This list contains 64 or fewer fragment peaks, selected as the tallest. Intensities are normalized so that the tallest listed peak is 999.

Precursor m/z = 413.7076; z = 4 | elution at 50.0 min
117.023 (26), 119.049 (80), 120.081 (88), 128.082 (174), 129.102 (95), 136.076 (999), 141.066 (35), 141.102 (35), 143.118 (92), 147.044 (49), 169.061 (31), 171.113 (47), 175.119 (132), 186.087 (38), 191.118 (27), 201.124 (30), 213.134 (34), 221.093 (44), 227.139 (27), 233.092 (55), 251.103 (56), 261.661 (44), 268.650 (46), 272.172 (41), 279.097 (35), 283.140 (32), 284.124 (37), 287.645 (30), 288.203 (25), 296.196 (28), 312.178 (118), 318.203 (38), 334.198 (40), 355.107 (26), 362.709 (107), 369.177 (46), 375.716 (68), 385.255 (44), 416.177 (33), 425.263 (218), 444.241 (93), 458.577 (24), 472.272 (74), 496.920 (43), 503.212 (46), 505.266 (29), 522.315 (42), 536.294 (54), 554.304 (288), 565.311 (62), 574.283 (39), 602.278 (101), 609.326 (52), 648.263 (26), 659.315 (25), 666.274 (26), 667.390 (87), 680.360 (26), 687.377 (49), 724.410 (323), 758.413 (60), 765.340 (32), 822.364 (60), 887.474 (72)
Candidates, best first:
1) YDGKDSVYGLELHR [high, 99%]
Modifications: none | Elemental formula: C73H110N20O24 | Calculated monoisotopic mass: 1650.8002 Da | Error: +0.7 ppm | Intensity explained: 62% | Bond coverage: 10 of 13 | Protein match: Spindlin-4 (SPIN4, Q56A73) | Precursor neutral mass: 1650.801 Da | Residues the ladder does not order: G3-S6
Annotated peaks:
117.023 26 ?
119.049 80 ?
120.081 88 ?
128.082 174 ?
129.102 95 ?
136.076 999 imm Y
141.066 35 ?
141.102 35 ?
143.118 92 int(GL-CO)
147.044 49 ?
169.061 31 ?
171.113 47 int(GL)
175.119 132 y(1)
186.087 38 ?
191.118 27 ?
201.124 30 ?
213.134 34 y(3)++
221.093 44 int(YG)
227.139 27 ?
233.092 55 ?
251.103 56 a(2)
261.661 44 ?
268.650 46 y(4)-H2O++
272.172 41 ?
279.097 35 b(2)
283.140 32 ?
284.124 37 ?
287.645 30 ?
288.203 25 ?
296.196 28 ?
312.178 118 y(2)
318.203 38 ?
334.198 40 y(5)++
355.107 26 ?
362.709 107 y(6)++
369.177 46 ?
375.716 68 ?
385.255 44 ?
416.177 33 int(DGKD)
425.263 218 y(3)
444.241 93 y(7)++
458.577 24 y(12)+++
472.272 74 ?
496.920 43 y(13)+++
503.212 46 ?
505.266 29 ?
522.315 42 ?
536.294 54 y(4)-H2O
554.304 288 y(4)
565.311 62 ?
574.283 39 ?
602.278 101 ?
609.326 52 ?
648.263 26 b(6)-H2O
659.315 25 ?
666.274 26 b(6)
667.390 87 y(5)
680.360 26 ?
687.377 49 ?
724.410 323 y(6)
758.413 60 ?
765.340 32 b(7)
822.364 60 ?
887.474 72 y(7)

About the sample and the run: The analysed material came from Homo sapiens. Recorded for this sample: strain: A549; material: cells; treatment: TNF-alpha; extract: FLAG-TNF receptor complex pull-down, in-gel digestion; method: SILAC labelling; fraction: 7. Proteolytic enzyme: trypsin. Peptide fragmentation: HCD.